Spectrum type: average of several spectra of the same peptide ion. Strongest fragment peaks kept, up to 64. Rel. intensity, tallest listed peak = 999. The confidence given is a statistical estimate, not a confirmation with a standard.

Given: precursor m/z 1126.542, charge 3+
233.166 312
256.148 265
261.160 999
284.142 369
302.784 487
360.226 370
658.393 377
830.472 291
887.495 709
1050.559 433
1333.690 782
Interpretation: FLLSFDPSTQQWSYAGESPWYGTAGAAVVNK
Posterior probability: 60%
Alternatives: other, 40%
Peak labels:
| m/z | ion |
|---|---|
| 360.226 | y3+ |
| 658.393 | y7+ |
| 830.472 | y9+ |
| 887.495 | y10+ |
| 1050.559 | y11+ |
| 1333.690 | y13+ |
| 261.160 | b2+ |
| 233.166 | a2+ |
| 256.148 | internal PW-CO |
| 284.142 | internal PW |

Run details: Taxon: Escherichia coli. Method used for fragmentation: HCD.